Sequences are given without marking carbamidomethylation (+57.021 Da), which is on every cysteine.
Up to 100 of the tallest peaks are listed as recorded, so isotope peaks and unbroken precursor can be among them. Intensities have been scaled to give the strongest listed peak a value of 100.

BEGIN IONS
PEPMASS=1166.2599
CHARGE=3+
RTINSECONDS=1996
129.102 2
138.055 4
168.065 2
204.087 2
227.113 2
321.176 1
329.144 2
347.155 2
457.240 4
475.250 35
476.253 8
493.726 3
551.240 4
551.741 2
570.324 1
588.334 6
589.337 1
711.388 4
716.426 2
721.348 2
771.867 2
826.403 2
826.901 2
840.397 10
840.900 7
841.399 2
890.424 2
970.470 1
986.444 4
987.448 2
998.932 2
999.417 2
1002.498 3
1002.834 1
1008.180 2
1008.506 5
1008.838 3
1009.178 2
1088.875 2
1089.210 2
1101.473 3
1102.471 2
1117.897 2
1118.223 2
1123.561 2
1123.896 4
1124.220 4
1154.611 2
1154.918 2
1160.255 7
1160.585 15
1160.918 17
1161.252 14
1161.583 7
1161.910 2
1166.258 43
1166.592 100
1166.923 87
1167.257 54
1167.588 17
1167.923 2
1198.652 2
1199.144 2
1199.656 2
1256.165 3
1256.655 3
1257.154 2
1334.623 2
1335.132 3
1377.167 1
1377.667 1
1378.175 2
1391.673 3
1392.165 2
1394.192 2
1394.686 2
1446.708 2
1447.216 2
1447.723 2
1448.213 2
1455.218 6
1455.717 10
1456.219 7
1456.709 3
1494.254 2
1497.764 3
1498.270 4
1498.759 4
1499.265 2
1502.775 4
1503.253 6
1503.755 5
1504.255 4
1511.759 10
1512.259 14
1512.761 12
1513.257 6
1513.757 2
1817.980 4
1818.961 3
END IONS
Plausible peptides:
1. SRPVRDCDDVLQTHPSGTQSGIFNIKLPGSSK: 99%
Modifications: only the fixed ones | Formula: C148H242N46O50S | Matched intensity: 81% | Backbone bonds with an ion: 11 of 31 | Protein: Fibrinogen alpha chain (FGA, P02671) | Protein positions: 626-657 | Taxon: Homo sapiens | Neutral mass: 3495.758 Da
Peak annotations: [(129.102, "y1-H2O+"), (227.113, "b2-NH3+"), (321.176, "y3+"), (329.144, "int. PGSS"), (457.240, "y5-H2O+"), (475.250, "y5+"), (476.253, "y5+ iso1"), (493.726, "b8++"), (551.240, "b9++"), (551.741, "b9++ iso1"), (570.324, "y6-H2O+"), (588.334, "y6+"), (589.337, "y6+ iso1"), (711.388, "b6+"), (716.426, "y7+"), (721.348, "b12++"), (771.867, "b13++"), (840.397, "b14++"), (840.900, "b14++ iso1"), (841.399, "b14++ iso2"), (986.444, "b8+"), (987.448, "b8+ iso1"), (1101.473, "b9+"), (1102.471, "b9+ iso1"), (1160.255, "precursor-H2O+++"), (1160.585, "precursor-H2O+++ iso1"), (1160.918, "precursor-H2O+++ iso2"), (1161.252, "precursor-H2O+++ iso3"), (1166.258, "precursor+++"), (1166.592, "precursor+++ iso1"), (1166.923, "precursor+++ iso2"), (1167.257, "precursor+++ iso3"), (1198.652, "y23++"), (1199.144, "y23++ iso1"), (1199.656, "y23++ iso2"), (1256.165, "y24++"), (1334.623, "b24++"), (1335.132, "b24++ iso1"), (1446.708, "b26-NH3++"), (1447.216, "b26-NH3++ iso1"), (1447.723, "b26-NH3++ iso2"), (1448.213, "b26-NH3++ iso3"), (1455.218, "b26++"), (1455.717, "b26++ iso1"), (1456.219, "b26++ iso2"), (1456.709, "b26++ iso3"), (1503.253, "b27-NH3++"), (1503.755, "b27-NH3++ iso1"), (1504.255, "b27-NH3++ iso2"), (1511.759, "b27++"), (1512.259, "b27++ iso1"), (1512.761, "b27++ iso2"), (1513.257, "b27++ iso3"), (1817.980, "y18+")]

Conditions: The sample was sourced from Homo sapiens. Experimental condition: material: urine; clinical group: healthy; extract: protein fraction (ultrafiltration retentate, digested); fraction: fraction 7-9; method: LC-MS/MS, Q Exactive. The fragmentation method was HCD.